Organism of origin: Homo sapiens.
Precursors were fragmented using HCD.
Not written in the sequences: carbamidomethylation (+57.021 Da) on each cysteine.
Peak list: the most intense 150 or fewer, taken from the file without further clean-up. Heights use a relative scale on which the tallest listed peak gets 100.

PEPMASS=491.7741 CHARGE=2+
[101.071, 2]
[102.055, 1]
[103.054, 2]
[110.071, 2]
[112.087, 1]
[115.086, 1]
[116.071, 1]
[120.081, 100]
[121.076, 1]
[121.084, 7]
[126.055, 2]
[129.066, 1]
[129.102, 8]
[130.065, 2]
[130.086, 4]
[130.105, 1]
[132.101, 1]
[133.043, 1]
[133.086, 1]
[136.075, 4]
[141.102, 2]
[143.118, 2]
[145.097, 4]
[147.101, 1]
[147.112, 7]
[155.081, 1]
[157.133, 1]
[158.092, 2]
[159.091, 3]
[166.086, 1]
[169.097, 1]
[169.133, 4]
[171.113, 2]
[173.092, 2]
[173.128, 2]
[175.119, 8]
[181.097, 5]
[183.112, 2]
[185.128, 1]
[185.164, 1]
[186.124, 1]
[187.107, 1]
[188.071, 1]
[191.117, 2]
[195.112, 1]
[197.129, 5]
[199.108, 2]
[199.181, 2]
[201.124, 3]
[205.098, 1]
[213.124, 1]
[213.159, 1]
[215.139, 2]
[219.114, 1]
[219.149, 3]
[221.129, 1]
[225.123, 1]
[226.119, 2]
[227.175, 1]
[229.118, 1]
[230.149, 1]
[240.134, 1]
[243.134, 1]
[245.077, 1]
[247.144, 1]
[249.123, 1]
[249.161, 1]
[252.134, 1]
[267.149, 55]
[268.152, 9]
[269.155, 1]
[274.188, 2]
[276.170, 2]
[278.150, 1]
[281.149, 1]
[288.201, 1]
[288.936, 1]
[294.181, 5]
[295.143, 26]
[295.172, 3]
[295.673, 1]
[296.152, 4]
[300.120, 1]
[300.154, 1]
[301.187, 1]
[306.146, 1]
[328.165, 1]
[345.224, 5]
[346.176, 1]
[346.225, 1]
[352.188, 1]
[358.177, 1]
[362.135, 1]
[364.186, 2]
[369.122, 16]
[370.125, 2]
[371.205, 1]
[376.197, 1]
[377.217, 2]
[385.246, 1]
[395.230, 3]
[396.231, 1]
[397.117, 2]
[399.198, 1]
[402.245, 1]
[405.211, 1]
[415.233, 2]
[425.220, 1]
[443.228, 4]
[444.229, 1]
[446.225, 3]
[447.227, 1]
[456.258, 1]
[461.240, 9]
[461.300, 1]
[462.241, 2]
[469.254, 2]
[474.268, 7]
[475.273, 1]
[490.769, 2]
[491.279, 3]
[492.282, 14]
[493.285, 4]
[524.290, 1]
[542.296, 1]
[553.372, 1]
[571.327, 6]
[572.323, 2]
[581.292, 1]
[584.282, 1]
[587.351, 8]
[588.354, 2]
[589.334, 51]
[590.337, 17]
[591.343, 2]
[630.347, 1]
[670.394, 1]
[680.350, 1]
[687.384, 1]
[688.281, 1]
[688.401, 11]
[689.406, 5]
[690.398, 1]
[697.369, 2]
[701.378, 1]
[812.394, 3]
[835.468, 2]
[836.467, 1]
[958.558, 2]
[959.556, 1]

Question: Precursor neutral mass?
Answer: The value is 981.534 Da, the product of (m/z − 1.00728) and 2.

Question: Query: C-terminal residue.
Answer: It is lysine (K).

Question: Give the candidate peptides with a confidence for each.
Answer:
  FFVPPTFK (firm)

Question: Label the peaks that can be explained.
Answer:
ion	m/z
y1	147.112
y2	294.181
y3	395.230
y5	589.334
y5++	295.172
y6	688.401
y7	835.468
b2	295.143
y1-H2O	129.102
y1-NH3	130.086
y2-H2O	276.170
y3-H2O	377.217
y4-H2O	474.268
y5-H2O	571.327
y6-H2O	670.394
b3-H2O	376.197
a2	267.149
internal VP-CO	169.133
internal PT-CO	171.113
internal PT-H2O	181.097
internal PP	195.112
internal VP	197.129
internal PT	199.108
internal FV-CO	219.149
internal TF-CO	221.129
internal FV	247.144
internal TF	249.123
internal PTF-H2O	328.165
internal PTF	346.176
internal PPTF	443.228
imm(F)	120.081
imm(F) iso1	121.084
y1-H2O iso1	130.105
a2 iso1	268.152
a2 iso2	269.155
y5++ iso1	295.673
y3 iso1	396.231
internal PPTF iso1	444.229
y4-H2O iso1	475.273
y5 iso1	590.337
y5 iso2	591.343
y6 iso1	689.406
y7 iso1	836.467

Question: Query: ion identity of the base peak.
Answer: The peak at m/z 120.081 is the ion imm(F), which here means the immonium ion of phenylalanine.